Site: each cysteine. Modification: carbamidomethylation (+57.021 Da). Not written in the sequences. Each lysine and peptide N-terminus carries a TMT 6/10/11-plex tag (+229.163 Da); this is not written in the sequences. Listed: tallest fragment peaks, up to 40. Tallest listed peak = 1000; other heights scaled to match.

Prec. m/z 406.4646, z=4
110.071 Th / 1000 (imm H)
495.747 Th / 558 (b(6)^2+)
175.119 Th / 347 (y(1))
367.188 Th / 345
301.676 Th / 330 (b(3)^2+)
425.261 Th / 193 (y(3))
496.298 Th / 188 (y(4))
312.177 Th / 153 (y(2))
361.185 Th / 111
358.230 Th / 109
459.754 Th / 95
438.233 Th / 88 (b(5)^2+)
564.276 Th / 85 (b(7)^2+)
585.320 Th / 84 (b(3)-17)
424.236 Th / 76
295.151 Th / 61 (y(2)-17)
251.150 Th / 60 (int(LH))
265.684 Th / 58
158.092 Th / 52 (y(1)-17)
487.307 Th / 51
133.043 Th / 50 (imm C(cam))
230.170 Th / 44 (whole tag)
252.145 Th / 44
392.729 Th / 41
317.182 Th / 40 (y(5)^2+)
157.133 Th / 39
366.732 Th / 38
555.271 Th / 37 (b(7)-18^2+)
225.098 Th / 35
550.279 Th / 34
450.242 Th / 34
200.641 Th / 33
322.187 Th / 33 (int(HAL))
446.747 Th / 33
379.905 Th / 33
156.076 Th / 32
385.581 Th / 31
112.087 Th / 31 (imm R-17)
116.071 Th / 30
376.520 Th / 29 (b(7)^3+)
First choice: RTDLCDHALHR
Estimated confidence: 0.99
Modifications: only the fixed ones
Monoisotopic mass: 1621.8310 Da
Precursor mass error: -1.0 ppm
Explained intensity: 73%
Bonds covered: 7 of 10
Source protein: Protein canopy homolog 2 (Cnpy2, Q9QXT0)
Measured neutral mass: 1621.829 Da
Order not shown by the fragments: R1-D3, L4-C5

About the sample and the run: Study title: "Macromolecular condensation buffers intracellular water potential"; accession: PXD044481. Organism: Mus musculus. Primary mouse lung fibroblasts were adapted for two weeks to different temperatures and medium osmolarities to study proteome and phosphoproteome adaptation to changes in water potential. Ten samples (five conditions in duplicate) were TMT-labelled, pooled and fractionated. Recorded for this sample: material: primary lung fibroblasts; tmt channels: control, hypoosmotic, hyperosmotic, low temperature, high temperature (duplicates) mixed in one run. The protease used was trypsin. Acquisition: HCD on Q Exactive.